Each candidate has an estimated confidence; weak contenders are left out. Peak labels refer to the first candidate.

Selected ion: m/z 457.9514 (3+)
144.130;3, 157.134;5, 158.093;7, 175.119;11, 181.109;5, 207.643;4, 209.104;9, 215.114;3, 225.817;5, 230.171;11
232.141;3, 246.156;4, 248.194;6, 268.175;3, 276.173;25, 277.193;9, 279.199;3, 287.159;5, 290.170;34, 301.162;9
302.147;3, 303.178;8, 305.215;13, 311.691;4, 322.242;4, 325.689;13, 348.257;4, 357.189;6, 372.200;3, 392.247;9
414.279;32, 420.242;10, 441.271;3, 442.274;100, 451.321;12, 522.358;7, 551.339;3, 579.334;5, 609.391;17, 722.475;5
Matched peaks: y1 +K[TMTpro] at 451.321; y2 +A at 522.358; y3 +S at 609.391; y4 +I at 722.475; b1 +[TMTpro]-H at 442.274; b2 +H at 579.334; b2²⁺ at 290.170; b3²⁺ +A at 325.689; a1 at 414.279; a2 at 551.339; HA-CO internal at 181.109; HA internal at 209.104; cleaved tag at 305.215
Proposed peptide: [TMTpro]-HHAISAK[TMTpro] (prob. 99%)
Modifications: a TMTpro tag on the N-terminus and a TMTpro tag on K7; Chemical formula: C49[13C]14H104N14[15N]4O15; Calculated monoisotopic mass: 1370.8280 Da; Mass error: +3.2 ppm; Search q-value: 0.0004; From protein: Calnexin (Canx, P35565)

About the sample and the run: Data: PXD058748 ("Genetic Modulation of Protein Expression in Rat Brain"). Taxon: Rattus norvegicus. The sample: material: whole brain. The digestion used trypsin. Spectra from Orbitrap Fusion, fragmentation method HCD.